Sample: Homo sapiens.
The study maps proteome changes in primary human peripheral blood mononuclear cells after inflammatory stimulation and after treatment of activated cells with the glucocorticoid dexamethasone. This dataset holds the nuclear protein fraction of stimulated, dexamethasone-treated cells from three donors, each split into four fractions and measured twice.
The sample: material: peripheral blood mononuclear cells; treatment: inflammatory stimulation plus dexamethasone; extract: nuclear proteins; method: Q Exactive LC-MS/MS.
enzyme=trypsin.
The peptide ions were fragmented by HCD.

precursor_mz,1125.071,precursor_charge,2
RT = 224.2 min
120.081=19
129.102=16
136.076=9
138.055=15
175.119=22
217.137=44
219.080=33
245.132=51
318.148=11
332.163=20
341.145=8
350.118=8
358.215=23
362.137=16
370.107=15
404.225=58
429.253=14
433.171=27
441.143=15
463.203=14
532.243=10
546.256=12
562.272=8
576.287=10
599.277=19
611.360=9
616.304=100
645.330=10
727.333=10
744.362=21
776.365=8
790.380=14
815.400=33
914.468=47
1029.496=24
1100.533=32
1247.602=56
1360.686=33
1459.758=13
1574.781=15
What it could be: {"MLIAM(ox)VDVIFADVAQPDQTR": "confident, 99%"}
Explained intensity: 82% | Bond coverage: 16 of 19 | Source protein: rRNA 2'-O-methyltransferase fibrillarin (FBL, P22087) | Residues: 225-244 | Species: Homo sapiens | Neutral mass: 2248.127 Da
Fragment ions: 175.119 is y1, 404.225 is y3, 616.304 is y5, 744.362 is y6, 815.400 is y7, 914.468 is y8, 1029.496 is y9, 1100.533 is y10, 1247.602 is y11, 1360.686 is y12, 1459.758 is y13, 1574.781 is y14, 245.132 is b2, 358.215 is b3, 429.253 is b4, 576.287 is b5, 790.380 is b7, 599.277 is y5-NH3, 727.333 is y6-NH3, 611.360 is b6-CH4SO, 217.137 is a2, 219.080 is internal AM(ox), 318.148 is internal AM(ox)V, 332.163 is internal IAM(ox), 341.145 is internal QPD, 362.137 is internal M(ox)VD, 120.081 is Imm-F